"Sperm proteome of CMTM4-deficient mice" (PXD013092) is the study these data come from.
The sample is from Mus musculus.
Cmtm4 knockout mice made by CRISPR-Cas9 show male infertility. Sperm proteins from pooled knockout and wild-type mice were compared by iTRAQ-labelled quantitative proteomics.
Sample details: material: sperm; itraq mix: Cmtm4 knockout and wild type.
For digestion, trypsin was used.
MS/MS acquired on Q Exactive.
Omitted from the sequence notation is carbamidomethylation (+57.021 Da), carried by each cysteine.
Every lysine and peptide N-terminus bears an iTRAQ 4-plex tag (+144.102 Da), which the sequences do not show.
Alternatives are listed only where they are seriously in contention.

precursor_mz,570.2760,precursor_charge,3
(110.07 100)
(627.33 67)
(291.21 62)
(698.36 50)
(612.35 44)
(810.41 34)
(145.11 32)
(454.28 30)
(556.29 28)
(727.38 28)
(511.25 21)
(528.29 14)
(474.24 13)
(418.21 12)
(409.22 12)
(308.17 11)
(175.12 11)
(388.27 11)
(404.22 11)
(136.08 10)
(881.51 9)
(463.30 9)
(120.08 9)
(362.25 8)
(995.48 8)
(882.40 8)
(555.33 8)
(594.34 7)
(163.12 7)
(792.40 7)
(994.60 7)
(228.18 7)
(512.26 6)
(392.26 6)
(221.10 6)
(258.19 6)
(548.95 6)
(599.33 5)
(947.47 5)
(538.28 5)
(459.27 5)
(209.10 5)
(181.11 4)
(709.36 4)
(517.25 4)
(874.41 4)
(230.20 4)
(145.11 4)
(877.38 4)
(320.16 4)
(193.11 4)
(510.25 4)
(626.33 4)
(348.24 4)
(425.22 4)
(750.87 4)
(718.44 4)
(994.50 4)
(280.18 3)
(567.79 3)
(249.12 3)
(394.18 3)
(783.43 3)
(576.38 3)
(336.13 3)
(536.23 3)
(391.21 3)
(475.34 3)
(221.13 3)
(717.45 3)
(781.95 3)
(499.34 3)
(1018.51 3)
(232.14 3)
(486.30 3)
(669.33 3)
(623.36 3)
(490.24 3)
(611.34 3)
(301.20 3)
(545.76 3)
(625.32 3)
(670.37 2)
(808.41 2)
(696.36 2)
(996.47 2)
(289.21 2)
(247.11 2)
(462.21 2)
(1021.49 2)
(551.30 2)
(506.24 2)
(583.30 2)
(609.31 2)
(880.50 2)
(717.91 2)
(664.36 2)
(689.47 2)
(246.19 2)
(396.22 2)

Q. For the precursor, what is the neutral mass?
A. By the relation M = (m/z − 1.00728) × 3, M is 1707.806 Da.

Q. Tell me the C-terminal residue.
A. The residue is lysine (K).

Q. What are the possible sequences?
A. YTFAAHM(ox)DGTYK
Confidence: near certain, 99%

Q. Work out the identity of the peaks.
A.
291.21	y1
454.28	y2
555.33	y3
612.35	y4
727.38	y5
874.41	y6
506.24	y7++
308.17	b1
409.22	b2
556.29	b3
627.33	b4
698.36	b5
418.21	b6++
594.34	y4-H2O
709.36	y5-H2O
810.41	y6-CH4SO
947.47	y7-CH4SO
474.24	y7-CH4SO++
1018.51	y8-CH4SO
391.21	b2-H2O
538.28	b3-H2O
609.31	b4-H2O
280.18	a1
528.29	a3
599.33	a4
670.37	a5
548.95	prec-CH4SO+++
181.11	internal AH-CO
209.10	internal AH
221.13	internal TF-CO
249.12	internal TF
320.16	internal TFA
110.07	imm H
120.08	imm F
136.08	imm Y
145.11	intact tag

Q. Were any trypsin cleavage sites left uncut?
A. No site was missed.

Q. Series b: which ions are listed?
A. b1, b2, b3, b4, b5 and b6.

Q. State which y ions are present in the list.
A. y1, y2, y3, y4, y5, y6 and y7.

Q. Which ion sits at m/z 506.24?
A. m/z 506.24 is due to y7++, that is, the last 7 residues (HMDGTYK), charge 2+.